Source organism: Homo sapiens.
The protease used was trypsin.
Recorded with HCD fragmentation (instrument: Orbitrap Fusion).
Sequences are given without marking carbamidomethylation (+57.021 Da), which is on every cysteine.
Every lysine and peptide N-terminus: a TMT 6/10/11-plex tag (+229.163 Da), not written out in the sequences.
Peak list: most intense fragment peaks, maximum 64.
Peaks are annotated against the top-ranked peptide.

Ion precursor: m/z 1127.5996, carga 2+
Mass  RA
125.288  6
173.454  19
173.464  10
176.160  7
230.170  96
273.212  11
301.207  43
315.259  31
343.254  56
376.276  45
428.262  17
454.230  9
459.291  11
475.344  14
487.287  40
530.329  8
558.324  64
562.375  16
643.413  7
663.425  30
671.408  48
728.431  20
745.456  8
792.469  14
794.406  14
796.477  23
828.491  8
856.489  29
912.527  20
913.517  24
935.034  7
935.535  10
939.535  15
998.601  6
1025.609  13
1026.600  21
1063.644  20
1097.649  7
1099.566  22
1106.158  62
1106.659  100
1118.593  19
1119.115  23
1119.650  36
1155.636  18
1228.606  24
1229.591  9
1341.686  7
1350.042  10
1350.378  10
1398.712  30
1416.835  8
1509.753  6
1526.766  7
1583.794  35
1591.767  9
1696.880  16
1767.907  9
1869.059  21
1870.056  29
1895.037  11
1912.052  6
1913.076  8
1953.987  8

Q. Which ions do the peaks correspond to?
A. [(376.28, "y1"), (475.34, "y2"), (562.38, "y3"), (663.43, "y4"), (792.47, "y5"), (939.54, "y6"), (1099.57, "y7"), (1228.61, "y8"), (1341.69, "y9"), (1398.71, "y10"), (1526.77, "y11"), (1583.79, "y12"), (1696.88, "y13"), (1767.91, "y14"), (1953.99, "y15"), (301.21, "b1"), (487.29, "b2"), (558.32, "b3"), (671.41, "b4"), (728.43, "b5"), (856.49, "b6"), (913.52, "b7"), (1026.60, "b8"), (1155.64, "b9"), (1591.77, "b12"), (1509.75, "y11-17"), (273.21, "a1"), (459.29, "a2"), (530.33, "a3"), (643.41, "a4"), (828.49, "a6"), (998.60, "a8"), (1118.59, "prec-18^2"), (230.17, "whole tag")]

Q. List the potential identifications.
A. AWALGQGLECFETSVK, firm

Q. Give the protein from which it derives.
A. Intraflagellar transport protein 27 homolog (IFT27, Q9BW83), residues 140 to 155.

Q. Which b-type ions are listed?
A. b1, b2, b3, b4, b5, b6, b7, b8, b9 and b12.